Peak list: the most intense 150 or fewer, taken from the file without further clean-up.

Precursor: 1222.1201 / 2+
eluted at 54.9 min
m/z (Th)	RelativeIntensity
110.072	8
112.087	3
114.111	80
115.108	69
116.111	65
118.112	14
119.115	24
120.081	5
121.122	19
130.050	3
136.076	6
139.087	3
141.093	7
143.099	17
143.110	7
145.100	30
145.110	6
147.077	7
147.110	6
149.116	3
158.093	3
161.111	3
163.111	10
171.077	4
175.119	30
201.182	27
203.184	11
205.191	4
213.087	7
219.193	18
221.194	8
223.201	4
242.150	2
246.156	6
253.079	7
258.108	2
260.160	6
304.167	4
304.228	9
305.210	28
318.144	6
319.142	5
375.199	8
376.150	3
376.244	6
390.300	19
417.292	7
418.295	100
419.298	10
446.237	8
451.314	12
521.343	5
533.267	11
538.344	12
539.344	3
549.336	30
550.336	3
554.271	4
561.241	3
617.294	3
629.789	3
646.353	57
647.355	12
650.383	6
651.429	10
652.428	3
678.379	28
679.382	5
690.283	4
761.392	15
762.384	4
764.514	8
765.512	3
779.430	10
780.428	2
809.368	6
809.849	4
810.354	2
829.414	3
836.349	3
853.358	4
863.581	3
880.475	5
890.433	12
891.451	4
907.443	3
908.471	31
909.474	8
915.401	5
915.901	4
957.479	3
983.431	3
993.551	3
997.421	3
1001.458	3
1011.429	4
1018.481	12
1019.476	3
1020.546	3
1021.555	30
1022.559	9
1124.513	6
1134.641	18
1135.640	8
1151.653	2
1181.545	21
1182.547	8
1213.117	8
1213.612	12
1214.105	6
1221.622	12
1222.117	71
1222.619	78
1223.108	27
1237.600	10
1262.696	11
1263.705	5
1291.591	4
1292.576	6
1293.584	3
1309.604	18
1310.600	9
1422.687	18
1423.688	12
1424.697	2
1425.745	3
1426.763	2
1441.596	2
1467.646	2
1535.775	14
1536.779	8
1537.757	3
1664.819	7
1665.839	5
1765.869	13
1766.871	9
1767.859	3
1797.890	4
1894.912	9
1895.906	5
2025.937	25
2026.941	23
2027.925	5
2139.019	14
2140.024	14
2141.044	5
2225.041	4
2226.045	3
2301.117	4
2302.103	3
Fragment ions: 112.087 = immonium R-NH3, 114.111 = tag reporter, 115.108 = tag reporter, 116.111 = tag reporter, 118.112 = tag reporter, 119.115 = tag reporter, 121.122 = tag reporter, 136.076 = immonium Y, 158.093 = y1-NH3, 175.119 = y1, 242.150 = int(LQ), 258.108 = int(QE), 304.167 = y2, 375.199 = y3, 390.300 = a1, 418.295 = b1, 419.298 = b1 13C, 446.237 = y4, 521.343 = a2, 533.267 = y5, 549.336 = b2, 550.336 = b2 13C, 646.353 = y6, 647.355 = y6 13C, 650.383 = a3, 678.379 = b3, 679.382 = b3 13C, 779.430 = b4, 780.428 = b4 13C, 880.475 = a5, 890.433 = y8, 908.471 = b5, 909.474 = b5 13C, 1001.458 = y9-NH3, 1018.481 = y9, 1019.476 = y9 13C, 1021.555 = b6, 1022.559 = b6 13C, 1134.641 = b7, 1135.640 = b7 13C, 1181.545 = y10, 1182.547 = y10 13C, 1213.117 = p-H2O²⁺, 1213.612 = p-H2O²⁺ 13C, 1214.105 = p-H2O²⁺ 13C2, 1222.117 = p²⁺, 1222.619 = p²⁺ 13C, 1262.696 = b8, 1263.705 = b8 13C, 1291.591 = y11-H2O, 1292.576 = y11-NH3, 1293.584 = y11-NH3 13C, 1309.604 = y11, 1310.600 = y11 13C, 1422.687 = y12, 1423.688 = y12 13C, 1424.697 = y12 13C2, 1425.745 = b9, 1535.775 = y13, 1536.779 = y13 13C, 1664.819 = y14, 1765.869 = y15, 1766.871 = y15 13C, 1797.890 = b12, 1894.912 = y16, 1895.906 = y16 13C, 2025.937 = y17, 2026.941 = y17 13C
Top candidate: [+304.2054]-IMETELLQYQEDLSAAER (confidence 99%)
Chemical formula: C98[13C]7H171N26[15N]O37S; Calculated monoisotopic mass: 2442.2255 Da; Backbone bonds with an ion: 16 of 17; From protein: Putative myosin heavy chain, non-muscle-like (C7M84_023302, A0A3R7MQU7); Location: 1213-1230; Organism: Penaeus vannamei; Residues whose order the peaks leave open: E11-D12

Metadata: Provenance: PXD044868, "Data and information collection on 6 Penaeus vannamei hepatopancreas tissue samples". The biological material was derived from Penaeus vannamei. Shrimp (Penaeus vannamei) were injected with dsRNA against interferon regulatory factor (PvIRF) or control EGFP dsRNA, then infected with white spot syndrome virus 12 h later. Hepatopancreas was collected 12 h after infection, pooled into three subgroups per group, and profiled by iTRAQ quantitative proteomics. Conditions of this sample: material: hepatopancreas; treatment: white spot syndrome virus infection; time: 12 h post infection. Protease: trypsin. What were the spectra measured on? Q Exactive HF.